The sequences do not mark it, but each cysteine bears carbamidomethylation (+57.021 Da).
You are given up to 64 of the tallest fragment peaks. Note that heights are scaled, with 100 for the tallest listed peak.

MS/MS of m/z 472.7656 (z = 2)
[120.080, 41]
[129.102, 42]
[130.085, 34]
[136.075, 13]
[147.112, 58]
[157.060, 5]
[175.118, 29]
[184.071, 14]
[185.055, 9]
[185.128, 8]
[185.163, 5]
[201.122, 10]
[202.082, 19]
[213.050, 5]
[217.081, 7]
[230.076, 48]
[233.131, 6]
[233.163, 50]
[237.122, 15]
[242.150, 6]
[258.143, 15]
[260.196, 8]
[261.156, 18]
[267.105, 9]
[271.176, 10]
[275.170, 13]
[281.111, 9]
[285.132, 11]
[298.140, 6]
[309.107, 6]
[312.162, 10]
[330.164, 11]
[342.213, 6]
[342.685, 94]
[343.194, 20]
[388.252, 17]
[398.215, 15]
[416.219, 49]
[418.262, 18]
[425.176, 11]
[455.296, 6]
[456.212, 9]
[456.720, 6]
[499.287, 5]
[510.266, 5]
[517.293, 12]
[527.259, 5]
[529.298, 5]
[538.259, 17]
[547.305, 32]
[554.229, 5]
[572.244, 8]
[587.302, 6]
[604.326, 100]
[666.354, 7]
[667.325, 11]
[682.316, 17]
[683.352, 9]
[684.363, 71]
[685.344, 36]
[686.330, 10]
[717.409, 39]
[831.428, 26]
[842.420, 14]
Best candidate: IFHESALK
Estimated confidence: confident, 99%
Molecular formula: C44H69N11O12
Calculated monoisotopic mass: 943.5127 Da
Explained intensity: 52%
Bonds covered: 6 of 7
Measured neutral mass: 943.517 Da
Peak assignments: 120.080 imm. F; 129.102 y1-H2O; 130.085 y1-NH3; 147.112 y1; 185.128 int. AL; 201.122 y4-NH3++; 217.081 int. ES; 233.163 a2; 260.196 y2; 261.156 b2; 267.105 int. HE; 285.132 int. FH; 342.685 y6++; 398.215 b3; 416.219 y7++; 418.262 y4; 425.176 int. HESA; 527.259 b4; 529.298 y5-H2O; 547.305 y5; 666.354 y6-H2O; 667.325 b6-H2O; 684.363 y6; 831.428 y7

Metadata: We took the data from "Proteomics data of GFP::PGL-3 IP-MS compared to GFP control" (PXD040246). Taxon: Caenorhabditis elegans. The sample: material: embryos; treatment: heat stress (26 °C); extract: GFP-Trap immunoprecipitation. enzyme=trypsin. Instrument: Orbitrap Exploris 480 (fragmentation by HCD).